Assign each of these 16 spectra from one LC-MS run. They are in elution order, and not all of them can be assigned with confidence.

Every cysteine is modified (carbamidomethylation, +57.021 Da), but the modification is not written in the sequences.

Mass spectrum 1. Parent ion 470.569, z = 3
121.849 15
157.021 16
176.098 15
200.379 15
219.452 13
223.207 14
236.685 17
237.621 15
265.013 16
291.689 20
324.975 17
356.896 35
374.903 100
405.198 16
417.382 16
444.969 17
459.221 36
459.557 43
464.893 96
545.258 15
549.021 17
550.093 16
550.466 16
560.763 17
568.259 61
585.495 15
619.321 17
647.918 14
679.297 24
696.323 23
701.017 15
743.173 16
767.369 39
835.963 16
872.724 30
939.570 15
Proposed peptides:
  KKEEQAQYEEK	more likely than not, 65%
Explained peaks: 405.198 y3 | 568.259 y4 | 696.323 y5 | 767.369 y6 | 679.297 y5-NH3 | 464.893 parent-NH3 3+

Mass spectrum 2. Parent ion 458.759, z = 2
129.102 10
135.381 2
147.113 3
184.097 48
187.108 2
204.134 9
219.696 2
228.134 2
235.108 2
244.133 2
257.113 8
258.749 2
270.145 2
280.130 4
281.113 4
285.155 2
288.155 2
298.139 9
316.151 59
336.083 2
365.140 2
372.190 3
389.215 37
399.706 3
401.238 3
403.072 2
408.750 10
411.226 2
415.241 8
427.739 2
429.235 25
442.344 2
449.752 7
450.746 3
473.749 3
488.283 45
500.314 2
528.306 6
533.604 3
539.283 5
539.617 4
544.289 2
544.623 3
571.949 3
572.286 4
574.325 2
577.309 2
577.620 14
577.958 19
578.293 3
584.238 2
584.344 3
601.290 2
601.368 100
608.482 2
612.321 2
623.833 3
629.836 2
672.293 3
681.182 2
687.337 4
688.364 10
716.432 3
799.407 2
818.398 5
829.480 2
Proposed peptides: no confident match

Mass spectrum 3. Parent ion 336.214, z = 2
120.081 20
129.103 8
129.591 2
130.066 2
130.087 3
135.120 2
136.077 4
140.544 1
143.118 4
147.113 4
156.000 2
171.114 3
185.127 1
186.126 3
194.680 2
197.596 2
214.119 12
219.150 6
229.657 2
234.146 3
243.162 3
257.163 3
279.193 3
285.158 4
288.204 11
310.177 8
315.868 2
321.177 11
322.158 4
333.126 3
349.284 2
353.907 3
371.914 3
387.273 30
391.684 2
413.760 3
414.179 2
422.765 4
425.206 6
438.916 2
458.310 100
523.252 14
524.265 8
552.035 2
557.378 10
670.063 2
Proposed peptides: no peptide assigned

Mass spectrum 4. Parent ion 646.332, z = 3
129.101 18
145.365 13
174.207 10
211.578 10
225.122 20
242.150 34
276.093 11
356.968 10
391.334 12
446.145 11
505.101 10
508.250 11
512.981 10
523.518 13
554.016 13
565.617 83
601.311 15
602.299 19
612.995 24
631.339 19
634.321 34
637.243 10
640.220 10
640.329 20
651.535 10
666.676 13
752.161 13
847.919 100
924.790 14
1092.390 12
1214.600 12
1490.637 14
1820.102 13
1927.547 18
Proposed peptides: unidentified

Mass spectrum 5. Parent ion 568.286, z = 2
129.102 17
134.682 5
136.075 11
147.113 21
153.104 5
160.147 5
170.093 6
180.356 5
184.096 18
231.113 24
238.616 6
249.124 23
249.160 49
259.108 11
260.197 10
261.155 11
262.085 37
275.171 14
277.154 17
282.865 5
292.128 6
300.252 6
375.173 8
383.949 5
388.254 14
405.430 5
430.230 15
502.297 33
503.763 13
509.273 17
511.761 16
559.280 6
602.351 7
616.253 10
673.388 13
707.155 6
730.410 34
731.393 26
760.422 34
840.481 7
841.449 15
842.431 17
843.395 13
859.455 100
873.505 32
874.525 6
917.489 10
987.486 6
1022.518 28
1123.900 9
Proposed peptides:
  EFEK(+100.02)NLQK	almost certain, 99%
Mods: succinylation on K4
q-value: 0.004
Explained peaks: 147.113 y1 | 275.171 y2 | 388.254 y3 | 502.297 y4 | 730.410 y5 | 859.455 y6 | 430.230 y6 2+ | 503.763 y7 2+ | 129.102 y1-H2O | 841.449 y6-H2O | 842.431 y6-NH3 | 259.108 b2-H2O | 843.395 b6-H2O | 249.124 a2 | 559.280 parent-H2O 2+

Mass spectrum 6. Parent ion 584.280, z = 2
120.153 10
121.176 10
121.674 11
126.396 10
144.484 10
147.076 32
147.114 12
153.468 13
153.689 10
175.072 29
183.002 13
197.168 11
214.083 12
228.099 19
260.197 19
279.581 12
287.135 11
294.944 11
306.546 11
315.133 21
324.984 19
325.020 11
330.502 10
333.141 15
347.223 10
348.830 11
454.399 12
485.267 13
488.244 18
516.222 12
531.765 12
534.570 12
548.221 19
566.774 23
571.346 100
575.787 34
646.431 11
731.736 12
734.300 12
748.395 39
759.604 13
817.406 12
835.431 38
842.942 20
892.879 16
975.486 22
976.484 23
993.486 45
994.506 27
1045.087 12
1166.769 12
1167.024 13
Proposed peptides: unidentified

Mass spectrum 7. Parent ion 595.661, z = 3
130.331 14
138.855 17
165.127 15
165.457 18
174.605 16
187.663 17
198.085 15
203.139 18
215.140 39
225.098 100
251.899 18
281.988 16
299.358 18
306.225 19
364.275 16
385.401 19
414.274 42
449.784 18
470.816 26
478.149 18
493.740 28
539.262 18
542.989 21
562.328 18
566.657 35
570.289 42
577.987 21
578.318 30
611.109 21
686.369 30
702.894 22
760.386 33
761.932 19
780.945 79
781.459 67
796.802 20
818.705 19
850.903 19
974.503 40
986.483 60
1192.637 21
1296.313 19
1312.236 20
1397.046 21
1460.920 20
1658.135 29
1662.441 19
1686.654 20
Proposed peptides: unassigned

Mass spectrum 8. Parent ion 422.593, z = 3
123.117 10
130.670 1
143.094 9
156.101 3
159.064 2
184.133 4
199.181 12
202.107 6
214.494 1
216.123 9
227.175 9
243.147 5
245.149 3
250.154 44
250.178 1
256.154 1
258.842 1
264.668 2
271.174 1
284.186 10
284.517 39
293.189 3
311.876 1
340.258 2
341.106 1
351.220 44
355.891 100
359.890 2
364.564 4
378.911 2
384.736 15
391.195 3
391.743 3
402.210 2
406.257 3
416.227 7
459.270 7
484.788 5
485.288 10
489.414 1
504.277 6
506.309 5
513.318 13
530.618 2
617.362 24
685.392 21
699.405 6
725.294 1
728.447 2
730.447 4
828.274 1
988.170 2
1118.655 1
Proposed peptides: not identified

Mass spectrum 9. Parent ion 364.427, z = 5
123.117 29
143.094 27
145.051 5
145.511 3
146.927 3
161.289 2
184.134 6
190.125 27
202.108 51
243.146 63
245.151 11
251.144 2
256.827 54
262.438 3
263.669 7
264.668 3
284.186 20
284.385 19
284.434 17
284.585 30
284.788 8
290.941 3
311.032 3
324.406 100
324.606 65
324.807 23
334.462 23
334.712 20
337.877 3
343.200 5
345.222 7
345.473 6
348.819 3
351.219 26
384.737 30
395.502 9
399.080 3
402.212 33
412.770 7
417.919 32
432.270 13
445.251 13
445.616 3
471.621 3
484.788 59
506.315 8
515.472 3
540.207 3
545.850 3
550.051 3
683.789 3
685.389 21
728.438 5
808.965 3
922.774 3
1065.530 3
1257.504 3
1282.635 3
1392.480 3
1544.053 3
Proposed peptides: unassigned

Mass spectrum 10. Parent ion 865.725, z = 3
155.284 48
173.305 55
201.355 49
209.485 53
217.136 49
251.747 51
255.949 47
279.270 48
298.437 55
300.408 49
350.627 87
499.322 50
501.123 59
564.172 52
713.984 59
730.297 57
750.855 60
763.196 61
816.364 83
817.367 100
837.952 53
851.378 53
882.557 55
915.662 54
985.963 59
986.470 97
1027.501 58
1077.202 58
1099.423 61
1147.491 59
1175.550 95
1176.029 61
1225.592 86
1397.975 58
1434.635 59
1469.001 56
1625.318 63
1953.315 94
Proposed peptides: none found

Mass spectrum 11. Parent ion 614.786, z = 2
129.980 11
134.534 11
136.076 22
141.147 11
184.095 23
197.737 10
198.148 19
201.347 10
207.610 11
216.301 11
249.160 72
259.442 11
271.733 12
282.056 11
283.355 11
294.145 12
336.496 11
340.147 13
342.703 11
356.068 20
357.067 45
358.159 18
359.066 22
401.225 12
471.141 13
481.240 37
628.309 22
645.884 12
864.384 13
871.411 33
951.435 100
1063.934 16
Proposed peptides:
  EK(+100.02)GWFGYNK	more likely than not, 70%
Explained peaks: 481.240 y4 | 628.309 y5 | 871.411 y7 | 358.159 b2 | 340.147 b2-H2O | 136.076 Imm-Y

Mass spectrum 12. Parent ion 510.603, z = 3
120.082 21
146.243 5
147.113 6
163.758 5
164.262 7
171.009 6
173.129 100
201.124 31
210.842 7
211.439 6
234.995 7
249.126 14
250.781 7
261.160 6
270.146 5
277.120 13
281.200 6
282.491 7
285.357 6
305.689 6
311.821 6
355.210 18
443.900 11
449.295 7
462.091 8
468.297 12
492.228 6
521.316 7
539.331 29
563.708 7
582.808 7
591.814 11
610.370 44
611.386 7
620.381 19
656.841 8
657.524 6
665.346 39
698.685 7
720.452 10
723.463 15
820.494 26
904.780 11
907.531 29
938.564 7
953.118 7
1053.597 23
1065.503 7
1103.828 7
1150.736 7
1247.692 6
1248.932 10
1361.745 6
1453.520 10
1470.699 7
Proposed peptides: unassigned

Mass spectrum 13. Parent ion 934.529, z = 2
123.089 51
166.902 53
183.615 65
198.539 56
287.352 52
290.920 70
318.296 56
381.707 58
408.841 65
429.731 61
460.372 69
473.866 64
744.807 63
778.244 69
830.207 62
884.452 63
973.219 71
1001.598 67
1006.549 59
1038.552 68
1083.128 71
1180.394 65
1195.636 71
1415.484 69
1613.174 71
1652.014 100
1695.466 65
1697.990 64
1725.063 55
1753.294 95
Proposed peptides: no reliable match

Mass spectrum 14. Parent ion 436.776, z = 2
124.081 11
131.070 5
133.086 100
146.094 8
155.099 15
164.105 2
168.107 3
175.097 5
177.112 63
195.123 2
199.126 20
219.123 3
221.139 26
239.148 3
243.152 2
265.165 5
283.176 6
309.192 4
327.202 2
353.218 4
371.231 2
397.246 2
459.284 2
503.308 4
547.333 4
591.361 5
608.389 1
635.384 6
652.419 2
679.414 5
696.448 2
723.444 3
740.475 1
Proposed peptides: no confident match

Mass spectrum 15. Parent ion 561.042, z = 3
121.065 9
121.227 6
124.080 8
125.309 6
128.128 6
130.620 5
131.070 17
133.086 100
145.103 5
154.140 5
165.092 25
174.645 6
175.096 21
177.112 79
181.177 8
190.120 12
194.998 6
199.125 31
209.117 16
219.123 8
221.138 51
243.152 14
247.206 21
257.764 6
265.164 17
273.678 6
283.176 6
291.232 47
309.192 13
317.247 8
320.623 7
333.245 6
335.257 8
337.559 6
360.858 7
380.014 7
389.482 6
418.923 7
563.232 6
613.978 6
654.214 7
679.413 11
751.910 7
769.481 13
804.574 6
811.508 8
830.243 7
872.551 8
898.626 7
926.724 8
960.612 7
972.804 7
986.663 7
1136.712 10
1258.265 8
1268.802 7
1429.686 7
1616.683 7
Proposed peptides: unassigned

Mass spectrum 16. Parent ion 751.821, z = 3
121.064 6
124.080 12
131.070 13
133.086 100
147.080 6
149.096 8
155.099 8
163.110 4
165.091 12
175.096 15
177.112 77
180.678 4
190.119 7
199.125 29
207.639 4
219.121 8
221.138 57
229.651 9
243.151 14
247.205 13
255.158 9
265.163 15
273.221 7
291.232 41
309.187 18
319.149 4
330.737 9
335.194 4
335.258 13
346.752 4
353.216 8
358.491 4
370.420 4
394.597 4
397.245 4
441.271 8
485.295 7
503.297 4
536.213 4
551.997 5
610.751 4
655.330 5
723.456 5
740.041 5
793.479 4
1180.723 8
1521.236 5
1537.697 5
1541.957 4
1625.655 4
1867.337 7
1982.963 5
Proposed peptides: none found

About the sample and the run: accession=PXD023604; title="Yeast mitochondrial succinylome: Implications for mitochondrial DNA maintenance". Taxon: Saccharomyces cerevisiae. The study maps lysine succinylation of proteins in purified mitochondria of Saccharomyces cerevisiae. Mitoplasts from wild type and an LSC1 deletion strain (succinyl-CoA ligase subunit) were analysed in biological triplicates, with anti-succinyllysine enrichment and a protein background aliquot. Mitoplast proteins acetone-precipitated, reduced, alkylated, trypsin-digested, oxidised with H2O2, C18 SPE; 5% kept for protein background, 95% enriched with anti-succinyllysine antibody resin; LC-MS/MS on LTQ Orbitrap Elite. Conditions of this sample: material: mitochondria (mitoplasts); genotype: wild type; extract: anti-succinyllysine enrichment. Protease for the digest: trypsin. Fragmentation by HCD; spectra measured on LTQ Orbitrap Elite.